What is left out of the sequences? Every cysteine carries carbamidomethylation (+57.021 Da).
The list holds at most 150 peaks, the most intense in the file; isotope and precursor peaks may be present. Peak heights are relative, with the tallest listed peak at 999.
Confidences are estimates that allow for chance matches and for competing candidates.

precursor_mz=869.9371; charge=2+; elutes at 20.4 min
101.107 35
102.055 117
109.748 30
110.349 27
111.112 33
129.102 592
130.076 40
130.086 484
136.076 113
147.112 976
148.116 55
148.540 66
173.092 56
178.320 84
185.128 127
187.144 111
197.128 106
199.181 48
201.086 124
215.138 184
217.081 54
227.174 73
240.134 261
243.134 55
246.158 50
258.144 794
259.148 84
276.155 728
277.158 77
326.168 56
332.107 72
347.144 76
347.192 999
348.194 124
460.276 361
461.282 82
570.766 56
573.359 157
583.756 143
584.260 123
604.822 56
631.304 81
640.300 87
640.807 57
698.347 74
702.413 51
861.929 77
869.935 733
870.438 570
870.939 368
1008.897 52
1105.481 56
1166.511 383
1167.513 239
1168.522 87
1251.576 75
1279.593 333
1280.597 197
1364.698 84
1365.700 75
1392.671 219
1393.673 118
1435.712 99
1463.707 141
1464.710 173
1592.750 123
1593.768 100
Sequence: LTEMRDQYELLAEK, probability 0.99
Modified residues: none; Formula: C75H123N19O26S; Calculated monoisotopic mass: 1737.8607 Da; Precursor mass error: -0.6 ppm; Cleavages seen: 7 of 13; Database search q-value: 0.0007; Residues whose order the peaks leave open: L1-T2, M4-E9
Peak assignments: 101.107: imm(K) | 102.055: imm(E) | 129.102: y1-H2O | 130.086: y1-NH3 | 136.076: imm(Y) | 147.112: y1 | 148.116: y1 13C | 173.092: AE-CO internal | 185.128: LA internal | 187.144: a2 | 197.128: b2-H2O | 199.181: LL-CO internal | 201.086: AE internal | 215.138: b2 | 227.174: LL internal | 243.134: EL internal | 258.144: y2-H2O | 259.148: y2-H2O 13C | 276.155: y2 | 277.158: y2 13C | 326.168: b3-H2O | 347.192: y3 | 348.194: y3 13C | 460.276: y4 | 461.282: y4 13C | 573.359: y5 | 583.756: b9^2+ | 584.260: b9^2+ 13C | 631.304: b10-H2O^2+ | 640.300: b10^2+ | 640.807: b10^2+ 13C | 698.347: y11^2+ | 869.935: precursor^2+ | 870.438: precursor^2+ 13C | 870.939: precursor^2+ 13C2 | 1166.511: b9 | 1167.513: b9 13C | 1168.522: b9 13C2 | 1279.593: b10 | 1280.597: b10 13C | 1392.671: b11 | 1393.673: b11 13C | 1435.712: a12 | 1463.707: b12 | 1464.710: b12 13C | 1592.750: b13

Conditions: The specimen is from Xenopus laevis. Sample details: material: egg extract replicating chromatin; fraction: band 09. The protease used was trypsin. Instrument of acquisition: Orbitrap Fusion Lumos.